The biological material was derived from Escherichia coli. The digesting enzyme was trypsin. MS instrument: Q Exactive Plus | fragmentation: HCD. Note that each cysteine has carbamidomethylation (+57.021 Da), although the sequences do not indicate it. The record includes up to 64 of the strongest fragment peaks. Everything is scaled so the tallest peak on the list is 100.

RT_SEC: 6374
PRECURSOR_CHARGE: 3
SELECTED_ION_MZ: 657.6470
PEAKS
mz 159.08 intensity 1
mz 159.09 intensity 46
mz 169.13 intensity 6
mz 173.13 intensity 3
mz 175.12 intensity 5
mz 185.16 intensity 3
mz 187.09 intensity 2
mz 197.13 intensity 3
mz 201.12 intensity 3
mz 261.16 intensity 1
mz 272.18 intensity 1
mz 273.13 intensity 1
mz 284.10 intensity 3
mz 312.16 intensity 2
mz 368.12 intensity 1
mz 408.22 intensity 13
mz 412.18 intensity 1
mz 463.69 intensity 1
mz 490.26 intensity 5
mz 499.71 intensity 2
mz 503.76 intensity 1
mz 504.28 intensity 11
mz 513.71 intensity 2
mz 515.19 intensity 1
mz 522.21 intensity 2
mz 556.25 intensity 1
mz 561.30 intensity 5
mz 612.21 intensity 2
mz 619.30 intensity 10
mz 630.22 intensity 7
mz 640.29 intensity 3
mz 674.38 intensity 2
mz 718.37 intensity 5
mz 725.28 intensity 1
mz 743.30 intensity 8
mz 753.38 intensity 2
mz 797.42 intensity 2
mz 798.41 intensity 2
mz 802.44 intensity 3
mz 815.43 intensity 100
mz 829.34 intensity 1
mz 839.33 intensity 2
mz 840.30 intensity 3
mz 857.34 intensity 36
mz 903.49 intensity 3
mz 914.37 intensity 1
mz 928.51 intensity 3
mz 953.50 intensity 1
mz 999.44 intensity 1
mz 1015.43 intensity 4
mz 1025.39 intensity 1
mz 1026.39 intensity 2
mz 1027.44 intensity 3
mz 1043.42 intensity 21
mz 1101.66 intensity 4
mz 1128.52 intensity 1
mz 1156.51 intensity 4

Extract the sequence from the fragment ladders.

The neutral mass is 1969.919 Da for the 3+ precursor at m/z 657.6470.

y series read C-terminus first; origin at water plus a proton (19.018):
y1 175.12: +156.10 = R
y? 504.28: +329.16 = residues left unassigned
y? 619.30: +115.02 = D
y? 718.37: +99.07 = V
y? 815.43: +97.06 = P
y? 928.51: +113.08 = L/I
Subtracting the last y ion from MH+: 1042.42 = residues left unassigned

b ions in order from the N-terminus, measured from a proton (1.007):
b? 368.12: +367.11 = residues left unassigned
b? 515.19: +147.07 = F
b? 630.22: +115.03 = D
b? 743.30: +113.08 = L/I
b? 857.34: +114.04 = N
b? 1043.42: +186.08 = W
b? 1156.51: +113.09 = L/I

Putting the steps together: [367.11]FDLNWLPVD[329.16]R. This is not a full sequence. Mass does not tell L from I, so L stands for either.

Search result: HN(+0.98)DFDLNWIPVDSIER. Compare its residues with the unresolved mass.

- HN(+0.98)D: calculated 367.113, observed 367.11
- SIE: calculated 329.159, observed 329.16
Peptide mass: 1969.917 Da (calculated).

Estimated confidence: fairly high
Peak identities: 159.09 = W immonium, 169.13 = internal PV-CO, 173.13 = internal SI-CO, 175.12 = y1, 197.13 = internal PV, 201.12 = internal SI, 312.16 = internal PVD, 368.12 = b3, 408.22 = y7++, 504.28 = y4, 515.19 = b4, 522.21 = b8++, 612.21 = b5-H2O, 619.30 = y5, 630.22 = b5, 718.37 = y6, 725.28 = b6-H2O, 743.30 = b6, 797.42 = y7-H2O, 798.41 = y7-NH3, 815.43 = y7, 829.34 = a7, 839.33 = b7-H2O, 857.34 = b7, 928.51 = y8, 1015.43 = a8, 1026.39 = b8-NH3, 1043.42 = b8, 1128.52 = a9, 1156.51 = b9